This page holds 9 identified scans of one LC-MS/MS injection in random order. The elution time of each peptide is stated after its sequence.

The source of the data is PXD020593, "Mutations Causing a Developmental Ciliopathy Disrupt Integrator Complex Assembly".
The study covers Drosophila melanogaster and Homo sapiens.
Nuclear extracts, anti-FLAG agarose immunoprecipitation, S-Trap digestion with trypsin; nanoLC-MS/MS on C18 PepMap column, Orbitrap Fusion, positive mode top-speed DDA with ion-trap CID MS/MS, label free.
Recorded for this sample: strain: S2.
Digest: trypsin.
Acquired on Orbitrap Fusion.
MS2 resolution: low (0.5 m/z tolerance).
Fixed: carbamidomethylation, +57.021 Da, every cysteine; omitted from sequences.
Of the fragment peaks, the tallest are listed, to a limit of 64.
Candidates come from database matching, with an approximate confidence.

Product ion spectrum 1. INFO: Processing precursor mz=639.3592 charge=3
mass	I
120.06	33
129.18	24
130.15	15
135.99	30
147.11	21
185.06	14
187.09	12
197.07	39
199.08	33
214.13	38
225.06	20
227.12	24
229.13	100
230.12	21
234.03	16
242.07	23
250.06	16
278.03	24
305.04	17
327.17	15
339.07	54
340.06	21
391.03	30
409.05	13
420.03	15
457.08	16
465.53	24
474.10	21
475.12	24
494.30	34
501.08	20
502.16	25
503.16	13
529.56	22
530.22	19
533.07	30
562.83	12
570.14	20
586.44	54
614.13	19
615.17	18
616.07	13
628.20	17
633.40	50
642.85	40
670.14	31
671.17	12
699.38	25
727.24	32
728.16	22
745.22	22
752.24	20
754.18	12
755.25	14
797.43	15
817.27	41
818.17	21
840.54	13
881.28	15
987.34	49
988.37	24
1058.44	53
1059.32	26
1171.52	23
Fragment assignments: 120.06 imm. F; 135.99 imm. Y; 214.13 a2; 234.03 y2; 242.07 b2; 305.04 y3; 409.05 y7(2+); 420.03 y4; 465.53 y8(2+) or b8(2+); 494.30 y9(2+); 501.08 b4-H2O; 529.56 y10(2+); 533.07 y5; 586.44 y11(2+); 614.13 b5-H2O; 633.40 precursor-H2O(3+); 642.85 y12(2+); 670.14 y6; 671.17 y6 M+1; 699.38 y13(2+); 727.24 b6-H2O; 745.22 b6; 797.43 b14-H2O(2+); 817.27 y7; 818.17 y7 M+1; 987.34 y9; 988.37 y9 M+1; 1058.44 y10; 1059.32 y10 M+1; 1171.52 y11
Top hit: QLNYLLLAGLFHLDASK (confidence 0.99)
RT: 35.2 min

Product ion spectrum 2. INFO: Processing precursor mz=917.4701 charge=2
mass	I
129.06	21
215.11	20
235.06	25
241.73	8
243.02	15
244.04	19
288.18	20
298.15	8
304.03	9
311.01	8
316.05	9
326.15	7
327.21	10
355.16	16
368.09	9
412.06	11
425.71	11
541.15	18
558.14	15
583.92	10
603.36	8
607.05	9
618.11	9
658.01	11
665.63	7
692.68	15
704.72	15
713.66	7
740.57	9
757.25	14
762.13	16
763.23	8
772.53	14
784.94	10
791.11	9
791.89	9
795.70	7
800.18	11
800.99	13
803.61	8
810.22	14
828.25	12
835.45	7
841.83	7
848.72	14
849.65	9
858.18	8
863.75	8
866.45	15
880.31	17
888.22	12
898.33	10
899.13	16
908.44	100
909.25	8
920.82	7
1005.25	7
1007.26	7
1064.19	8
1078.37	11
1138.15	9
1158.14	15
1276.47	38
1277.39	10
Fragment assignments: 215.11 b2; 288.18 a3; 298.15 b3-H2O; 316.05 b3; 412.06 b4-H2O; 541.15 b5-NH3; 558.14 b5; 762.13 y7; 763.23 y7 M+1; 810.22 b8-NH3 or y16(2+); 908.44 precursor-H2O(2+); 1007.26 y10; 1078.37 y11; 1276.47 y13; 1277.39 y13 M+1
Top hit: TITNKPTASGTASDNVTR (confidence 0.99)
RT: 10.3 min

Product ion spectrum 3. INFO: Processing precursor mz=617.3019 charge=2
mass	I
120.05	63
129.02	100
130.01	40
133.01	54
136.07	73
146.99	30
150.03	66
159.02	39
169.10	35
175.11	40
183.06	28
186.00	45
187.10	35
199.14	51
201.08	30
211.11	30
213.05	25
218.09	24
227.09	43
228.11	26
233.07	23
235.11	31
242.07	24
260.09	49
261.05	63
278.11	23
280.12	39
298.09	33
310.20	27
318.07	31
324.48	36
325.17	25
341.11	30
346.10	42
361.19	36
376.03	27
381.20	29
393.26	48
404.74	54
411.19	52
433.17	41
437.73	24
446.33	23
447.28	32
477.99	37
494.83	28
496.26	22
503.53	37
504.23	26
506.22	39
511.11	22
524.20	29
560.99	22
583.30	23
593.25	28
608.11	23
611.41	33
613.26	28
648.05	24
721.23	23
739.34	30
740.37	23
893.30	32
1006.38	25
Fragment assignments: 150.03 y1; 183.06 a2; 211.11 b2; 260.09 y2-H2O; 278.11 y2; 310.20 b3; 393.26 b4-H2O; 411.19 b4; 524.20 b5; 593.25 b6-H2O; 608.11 precursor-H2O(2+); 611.41 b6; 739.34 b7; 1006.38 y9-NH3
Top hit: LPVTISQCGQM (confidence 0.99)
RT: 23.8 min

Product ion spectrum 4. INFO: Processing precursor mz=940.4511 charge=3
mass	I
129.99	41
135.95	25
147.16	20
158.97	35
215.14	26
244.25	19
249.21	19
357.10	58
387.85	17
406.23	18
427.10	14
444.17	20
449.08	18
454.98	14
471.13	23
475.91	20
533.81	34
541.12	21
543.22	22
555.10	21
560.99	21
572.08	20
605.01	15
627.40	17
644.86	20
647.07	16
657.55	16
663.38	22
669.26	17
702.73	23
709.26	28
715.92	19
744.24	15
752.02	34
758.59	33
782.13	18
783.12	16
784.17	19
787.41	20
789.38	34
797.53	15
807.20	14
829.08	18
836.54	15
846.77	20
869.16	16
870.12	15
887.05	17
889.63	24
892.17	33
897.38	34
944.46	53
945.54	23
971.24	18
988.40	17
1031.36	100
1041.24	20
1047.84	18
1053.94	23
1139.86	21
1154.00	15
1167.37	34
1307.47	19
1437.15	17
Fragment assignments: 129.99 y1-NH3; 135.95 imm. Y; 158.97 imm. W; 357.10 y3; 444.17 y7(2+); 471.13 y4; 669.26 b6; 869.16 b8; 944.46 y8; 945.54 y8 M+1; 1031.36 y9; 1307.47 y11
Top hit: ETDPPETVQSWIEYLSGETWNPLK (confidence 0.99)
RT: 43.1 min

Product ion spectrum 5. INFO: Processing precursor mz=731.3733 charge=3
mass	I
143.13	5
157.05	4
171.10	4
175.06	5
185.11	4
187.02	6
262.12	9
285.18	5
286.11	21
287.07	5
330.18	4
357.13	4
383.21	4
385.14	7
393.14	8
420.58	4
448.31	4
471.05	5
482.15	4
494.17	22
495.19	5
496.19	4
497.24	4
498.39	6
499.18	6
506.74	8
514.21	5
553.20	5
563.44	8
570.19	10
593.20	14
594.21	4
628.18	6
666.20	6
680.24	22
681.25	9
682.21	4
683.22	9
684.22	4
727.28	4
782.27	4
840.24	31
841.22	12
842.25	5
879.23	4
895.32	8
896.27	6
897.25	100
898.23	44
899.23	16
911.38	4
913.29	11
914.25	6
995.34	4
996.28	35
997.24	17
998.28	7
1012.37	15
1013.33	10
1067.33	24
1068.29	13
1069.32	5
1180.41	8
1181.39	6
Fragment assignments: 157.05 y1-H2O; 175.06 y1; 187.02 b2; 262.12 y2; 286.11 b3; 357.13 a4; 385.14 b4; 393.14 y3; 420.58 y7(2+); 482.15 b5-NH3; 494.17 y4; 495.19 y4 M+1; 506.74 b10(2+); 553.20 b6-NH3; 563.44 b11(2+); 570.19 b6; 593.20 y5; 594.21 y5 M+1; 666.20 b7-NH3; 680.24 y6; 681.25 y6 M+1; 683.22 b7; 684.22 b7 M+1; 840.24 y7; 841.22 y7 M+1; 879.23 y8-H2O; 897.25 y8; 898.23 y8 M+1; 913.29 b9; 914.25 b9 M+1; 996.28 y9; 997.24 y9 M+1; 1012.37 b10; 1013.33 b10 M+1; 1067.33 y10; 1068.29 y10 M+1; 1180.41 y11; 1181.39 y11 M+1
Top hit: ADVVNAITEVLAVGCSVTMSR (confidence 0.99)
RT: 39.3 min

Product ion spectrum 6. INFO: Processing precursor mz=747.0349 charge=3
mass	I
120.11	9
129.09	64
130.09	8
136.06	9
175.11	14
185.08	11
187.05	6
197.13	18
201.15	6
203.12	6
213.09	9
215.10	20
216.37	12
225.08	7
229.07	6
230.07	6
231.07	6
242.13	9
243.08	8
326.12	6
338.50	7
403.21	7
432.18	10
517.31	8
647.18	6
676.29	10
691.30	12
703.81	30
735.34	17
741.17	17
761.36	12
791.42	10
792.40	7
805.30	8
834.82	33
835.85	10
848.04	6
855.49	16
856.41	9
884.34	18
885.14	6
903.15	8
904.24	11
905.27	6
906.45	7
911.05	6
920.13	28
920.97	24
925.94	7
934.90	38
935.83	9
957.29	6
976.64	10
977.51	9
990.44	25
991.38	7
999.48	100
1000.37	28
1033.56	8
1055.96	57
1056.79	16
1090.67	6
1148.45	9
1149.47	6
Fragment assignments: 120.11 imm. F; 175.11 y1; 225.08 b2-NH3; 242.13 b2; 432.18 y3; 517.31 y8(2+); 647.18 y10(2+); 676.29 y5; 703.81 y11(2+); 741.17 precursor-H2O(3+); 761.36 y12(2+); 791.42 y6; 834.82 y13(2+); 884.34 y14(2+); 904.24 b15(2+); 925.94 y15-H2O(2+); 934.90 y15(2+); 990.44 y16-H2O(2+); 999.48 y16(2+); 1033.56 y8; 1055.96 y17(2+)
Top hit: KIETVFDIMELEDEDRTR (confidence 0.99)
RT: 27.3 min

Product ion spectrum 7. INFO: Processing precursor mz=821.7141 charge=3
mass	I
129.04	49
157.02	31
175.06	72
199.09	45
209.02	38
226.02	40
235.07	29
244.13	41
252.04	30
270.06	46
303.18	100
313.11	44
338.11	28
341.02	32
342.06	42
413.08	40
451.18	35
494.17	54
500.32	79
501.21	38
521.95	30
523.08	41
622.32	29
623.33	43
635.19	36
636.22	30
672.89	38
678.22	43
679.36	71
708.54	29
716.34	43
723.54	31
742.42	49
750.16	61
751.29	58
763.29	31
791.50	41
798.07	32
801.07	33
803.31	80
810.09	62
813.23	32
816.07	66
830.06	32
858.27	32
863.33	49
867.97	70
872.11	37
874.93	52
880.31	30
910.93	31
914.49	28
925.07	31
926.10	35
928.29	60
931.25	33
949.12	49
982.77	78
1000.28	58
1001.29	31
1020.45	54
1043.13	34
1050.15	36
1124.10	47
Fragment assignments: 157.02 y1-H2O; 175.06 y1; 252.04 b3-H2O; 270.06 b3; 338.11 y2; 451.18 y3; 521.95 y4; 622.32 y10(2+); 635.19 y5; 672.89 y11(2+); 723.54 y12(2+); 750.16 y6; 801.07 b15(2+); 863.33 y7; 874.93 y15(2+); 914.49 b17(2+); 982.77 y17(2+); 1000.28 y8 or b10-H2O
Top hit: PGDTENTSTDTTNEHIDLALYR (confidence 0.99)
RT: 20.9 min

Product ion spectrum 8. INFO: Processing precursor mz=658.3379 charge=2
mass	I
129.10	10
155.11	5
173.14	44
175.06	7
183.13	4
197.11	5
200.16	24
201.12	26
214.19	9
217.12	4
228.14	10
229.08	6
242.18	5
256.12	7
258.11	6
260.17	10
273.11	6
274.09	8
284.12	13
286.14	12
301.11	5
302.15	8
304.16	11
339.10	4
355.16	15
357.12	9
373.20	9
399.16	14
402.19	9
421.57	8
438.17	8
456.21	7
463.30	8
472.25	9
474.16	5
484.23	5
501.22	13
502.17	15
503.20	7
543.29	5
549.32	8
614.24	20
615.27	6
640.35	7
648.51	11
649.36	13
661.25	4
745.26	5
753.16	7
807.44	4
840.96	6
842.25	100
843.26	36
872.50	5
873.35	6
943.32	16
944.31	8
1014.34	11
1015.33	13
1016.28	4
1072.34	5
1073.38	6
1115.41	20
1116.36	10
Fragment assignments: 173.14 a2; 175.06 y1; 183.13 b2-H2O; 201.12 b2; 274.09 a3; 284.12 b3-H2O; 302.15 b3; 355.16 b4-H2O; 373.20 b4 or y6(2+); 402.19 y3; 421.57 y7(2+); 456.21 b5-H2O; 463.30 y8-H2O(2+); 472.25 y8(2+); 474.16 b5; 614.24 y5; 615.27 y5 M+1; 649.36 precursor-H2O(2+); 745.26 y6; 842.25 y7; 843.26 y7 M+1; 943.32 y8; 944.31 y8 M+1; 1014.34 y9; 1115.41 y10; 1116.36 y10 M+1
Top hit: TVTATPMPDNLR (confidence 0.99)
RT: 17.8 min

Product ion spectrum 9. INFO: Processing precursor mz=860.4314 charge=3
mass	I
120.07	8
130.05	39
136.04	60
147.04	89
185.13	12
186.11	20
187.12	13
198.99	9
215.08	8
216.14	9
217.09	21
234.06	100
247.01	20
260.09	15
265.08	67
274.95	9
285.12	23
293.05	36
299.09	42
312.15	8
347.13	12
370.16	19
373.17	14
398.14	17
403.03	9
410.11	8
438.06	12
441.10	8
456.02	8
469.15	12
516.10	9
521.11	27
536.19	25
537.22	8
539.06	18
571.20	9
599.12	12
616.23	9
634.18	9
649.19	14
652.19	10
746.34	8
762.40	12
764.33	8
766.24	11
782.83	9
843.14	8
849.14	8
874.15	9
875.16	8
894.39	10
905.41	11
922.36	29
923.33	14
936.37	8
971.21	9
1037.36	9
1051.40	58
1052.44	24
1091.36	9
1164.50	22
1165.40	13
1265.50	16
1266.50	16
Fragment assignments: 120.07 imm. F; 130.05 y1-NH3; 136.04 imm. Y; 147.04 y1; 185.13 b2; 216.14 y2-H2O; 217.09 y2-NH3; 234.06 y2; 299.09 b3; 347.13 y3; 398.14 b4; 469.15 b5; 616.23 b6; 849.14 b17(2+); 905.41 b18(2+); 971.21 b19(2+); 1091.36 y20(2+); 1164.50 b22-H2O(2+)
Top hit: LANVAFSNVEASGVLSHIMYELSQ (confidence 0.99)
RT: 39.6 min